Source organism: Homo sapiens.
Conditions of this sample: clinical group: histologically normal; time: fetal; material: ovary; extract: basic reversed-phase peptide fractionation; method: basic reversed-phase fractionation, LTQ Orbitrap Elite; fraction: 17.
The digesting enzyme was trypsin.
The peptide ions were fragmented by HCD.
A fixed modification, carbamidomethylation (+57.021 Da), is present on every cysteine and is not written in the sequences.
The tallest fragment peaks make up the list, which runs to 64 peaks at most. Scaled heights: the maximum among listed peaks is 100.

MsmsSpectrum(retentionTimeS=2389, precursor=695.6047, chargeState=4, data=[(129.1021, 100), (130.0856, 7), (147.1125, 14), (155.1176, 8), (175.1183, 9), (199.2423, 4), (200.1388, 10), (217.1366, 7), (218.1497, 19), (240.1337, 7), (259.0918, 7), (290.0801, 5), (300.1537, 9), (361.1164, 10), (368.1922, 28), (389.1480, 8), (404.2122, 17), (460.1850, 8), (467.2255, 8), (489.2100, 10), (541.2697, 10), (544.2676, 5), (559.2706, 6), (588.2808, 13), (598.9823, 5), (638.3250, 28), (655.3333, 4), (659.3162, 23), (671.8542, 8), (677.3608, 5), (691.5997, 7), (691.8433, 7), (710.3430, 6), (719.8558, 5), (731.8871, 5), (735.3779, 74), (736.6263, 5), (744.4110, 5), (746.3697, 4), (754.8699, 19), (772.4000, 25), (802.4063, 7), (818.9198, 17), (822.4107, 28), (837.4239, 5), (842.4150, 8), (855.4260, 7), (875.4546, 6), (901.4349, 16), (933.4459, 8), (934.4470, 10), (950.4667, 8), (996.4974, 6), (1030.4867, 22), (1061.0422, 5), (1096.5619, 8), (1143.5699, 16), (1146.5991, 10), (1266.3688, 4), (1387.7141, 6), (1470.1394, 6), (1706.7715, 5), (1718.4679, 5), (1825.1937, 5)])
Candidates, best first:
- KACEVALEEIKAETEKQSPPHGEAK	0.99
Modifications: only the fixed ones | Chemical formula: C118H195N33O42S | Calculated monoisotopic mass: 2778.3858 Da | Error: +1.4 ppm | Share of listed intensity explained: 79% | Taxon: Homo sapiens | Neutral mass: 2778.390 Da
Assignments: 129.1021 -> y(1)-H2O | 130.0856 -> y(1)-NH3 | 147.1125 -> y(1) | 200.1388 -> b(2) | 218.1497 -> y(2) | 259.0918 -> int(EE) | 290.0801 -> int(CE) | 300.1537 -> int(EVA) | 361.1164 -> int(ACE) | 368.1922 -> y(7)²⁺ | 389.1480 -> int(CEV) | 404.2122 -> y(4) | 460.1850 -> int(ACEV) | 467.2255 -> y(9)-NH3²⁺ | 489.2100 -> b(4) | 541.2697 -> y(5) | 588.2808 -> b(5) | 638.3250 -> y(6) | 659.3162 -> b(6) | 671.8542 -> b(12)²⁺ | 710.3430 -> y(13)-H2O²⁺ | 735.3779 -> y(7) | 744.4110 -> a(7) | 754.8699 -> y(14)²⁺ | 772.4000 -> b(7) | 818.9198 -> y(15)²⁺ | 822.4107 -> y(8) | 842.4150 -> b(15)-H2O²⁺ | 875.4546 -> y(16)²⁺ | 901.4349 -> b(8) | 933.4459 -> y(9)-NH3 | 950.4667 -> y(9) | 1030.4867 -> b(9) | 1061.0422 -> y(19)²⁺ | 1096.5619 -> y(20)²⁺ | 1143.5699 -> b(10)